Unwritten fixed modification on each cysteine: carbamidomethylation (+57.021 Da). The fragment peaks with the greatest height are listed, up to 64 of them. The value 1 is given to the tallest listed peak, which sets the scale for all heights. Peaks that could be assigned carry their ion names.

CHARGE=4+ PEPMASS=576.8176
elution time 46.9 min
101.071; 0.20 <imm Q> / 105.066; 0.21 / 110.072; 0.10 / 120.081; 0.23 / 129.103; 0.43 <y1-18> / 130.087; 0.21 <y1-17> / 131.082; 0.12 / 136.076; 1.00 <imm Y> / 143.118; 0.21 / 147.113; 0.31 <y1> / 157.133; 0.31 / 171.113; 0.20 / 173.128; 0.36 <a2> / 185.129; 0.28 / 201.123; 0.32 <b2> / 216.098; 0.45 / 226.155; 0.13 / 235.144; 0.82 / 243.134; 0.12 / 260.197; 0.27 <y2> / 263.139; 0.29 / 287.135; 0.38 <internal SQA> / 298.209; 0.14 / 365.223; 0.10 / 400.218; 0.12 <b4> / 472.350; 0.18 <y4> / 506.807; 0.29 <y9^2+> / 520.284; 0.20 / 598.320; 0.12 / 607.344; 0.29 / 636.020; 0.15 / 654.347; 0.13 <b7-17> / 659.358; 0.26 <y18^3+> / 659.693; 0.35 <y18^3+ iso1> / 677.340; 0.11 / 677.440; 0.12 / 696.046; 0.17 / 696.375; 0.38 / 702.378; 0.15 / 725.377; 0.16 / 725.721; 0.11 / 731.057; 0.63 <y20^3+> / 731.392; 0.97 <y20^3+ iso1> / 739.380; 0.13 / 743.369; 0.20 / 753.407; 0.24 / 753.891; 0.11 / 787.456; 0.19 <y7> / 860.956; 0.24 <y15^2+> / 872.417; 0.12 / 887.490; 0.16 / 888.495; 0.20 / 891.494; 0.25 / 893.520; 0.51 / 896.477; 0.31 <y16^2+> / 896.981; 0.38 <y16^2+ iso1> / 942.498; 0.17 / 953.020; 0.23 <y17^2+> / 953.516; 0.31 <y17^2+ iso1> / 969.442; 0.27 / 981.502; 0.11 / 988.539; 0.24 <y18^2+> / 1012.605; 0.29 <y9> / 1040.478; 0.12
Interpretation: ISQALASKENSYPKEADIVIK - very strong, 99%
Modifications: none
Chemical formula: C102H170N26O34
Theoretical neutral mass: 2303.2373 Da
Cleavages seen: 11 of 20
Protein: RNA polymerase II-associated protein 3 (RPAP3, Q9H6T3)
Position in protein: 244-264
Neutral mass: 2303.241 Da
Residues whose order the peaks leave open: S7-Y12, P13-K14, E15-D17, I18-V19

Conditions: Species sampled: Homo sapiens. Sample details: extract: whole proteome; method: triplex SILAC (light/medium/heavy), basic reversed-phase fractionation, Q Exactive; silac mix: light DMSO, medium lenalidomide 1 uM, heavy lenalidomide 10 uM; fraction: 04. Protease for the digest: trypsin. Ions fragmented via HCD.